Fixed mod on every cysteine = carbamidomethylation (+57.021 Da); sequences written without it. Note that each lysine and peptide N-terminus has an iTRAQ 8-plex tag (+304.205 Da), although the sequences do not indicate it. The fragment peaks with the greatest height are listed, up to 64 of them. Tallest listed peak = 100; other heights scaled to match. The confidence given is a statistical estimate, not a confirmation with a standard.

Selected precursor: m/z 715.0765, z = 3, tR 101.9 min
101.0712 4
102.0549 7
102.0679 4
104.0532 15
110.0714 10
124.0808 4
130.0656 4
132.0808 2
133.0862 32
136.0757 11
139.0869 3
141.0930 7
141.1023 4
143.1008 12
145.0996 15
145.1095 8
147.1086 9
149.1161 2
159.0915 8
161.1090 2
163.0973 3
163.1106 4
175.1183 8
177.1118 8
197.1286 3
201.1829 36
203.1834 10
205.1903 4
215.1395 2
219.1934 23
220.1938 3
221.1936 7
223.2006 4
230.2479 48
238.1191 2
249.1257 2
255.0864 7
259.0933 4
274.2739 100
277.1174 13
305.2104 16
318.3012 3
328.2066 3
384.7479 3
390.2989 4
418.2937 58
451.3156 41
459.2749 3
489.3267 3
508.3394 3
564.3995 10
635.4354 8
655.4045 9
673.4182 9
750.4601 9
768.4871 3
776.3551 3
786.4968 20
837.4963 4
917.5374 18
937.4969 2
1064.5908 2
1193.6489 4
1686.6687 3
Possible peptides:
* LPASLMFEISDALK - 99%
Mods: only the fixed ones; Elemental formula: C84[13C]14H163N21[15N]2O27S; Calculated monoisotopic mass: 2142.2220 Da; Intensity explained: 34%; Neutral mass: 2142.208 Da; Order not fixed by the main ion series: P2-S4, F7-E8
Assignments:
- 451.3156: y1
- 564.3995: y2
- 635.4354: y3
- 750.4601: y4
- 837.4963: y5
- 418.2937: b1
- 673.4182: b4
- 786.4968: b5
- 917.5374: b6
- 1193.6489: b8
- 655.4045: b4-H2O
- 768.4871: b5-H2O
- 390.2989: a1
- 102.0549: imm. E
- 104.0532: imm. M
- 305.2104: intact tag

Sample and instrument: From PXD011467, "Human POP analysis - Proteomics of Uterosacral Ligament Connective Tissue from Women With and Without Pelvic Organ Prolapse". Biological source: Homo sapiens. Conditions of this sample: material: uterosacral ligament connective tissue. Proteins were cut into peptides with trypsin. Recorded on Q Exactive.